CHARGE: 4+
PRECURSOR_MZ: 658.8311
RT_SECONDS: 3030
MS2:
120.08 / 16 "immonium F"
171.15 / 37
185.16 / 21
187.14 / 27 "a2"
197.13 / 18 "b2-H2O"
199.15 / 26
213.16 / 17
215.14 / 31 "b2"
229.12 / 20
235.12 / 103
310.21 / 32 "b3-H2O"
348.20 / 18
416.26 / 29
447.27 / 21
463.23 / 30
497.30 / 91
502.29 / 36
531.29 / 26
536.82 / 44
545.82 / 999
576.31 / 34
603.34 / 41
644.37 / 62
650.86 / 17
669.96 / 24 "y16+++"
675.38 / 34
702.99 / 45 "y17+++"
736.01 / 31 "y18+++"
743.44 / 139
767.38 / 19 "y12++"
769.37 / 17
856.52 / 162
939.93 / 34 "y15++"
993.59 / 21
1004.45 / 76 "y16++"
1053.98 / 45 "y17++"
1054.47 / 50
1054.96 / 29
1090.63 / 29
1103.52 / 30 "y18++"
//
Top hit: LTLVVVEDDDQGREQEHTFVFR (0.90)
PTMs: none
Chemical formula: C115H178N32O39
Calculated monoisotopic mass: 2631.2929 Da
Cleavages seen: 6 of 21
Protein match: Band 4.1-like protein 4B (EPB41L4B, Q9H329)
Protein positions: 323-344
Species: Homo sapiens
Precursor neutral mass: 2631.295 Da

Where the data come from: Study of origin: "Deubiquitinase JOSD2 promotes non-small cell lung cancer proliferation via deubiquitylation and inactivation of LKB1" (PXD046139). Sample organism: Homo sapiens. Sample details: material: cell lysate affinity pull-down. Protease used: trypsin. Instrument and fragmentation method: Q Exactive Plus, HCD.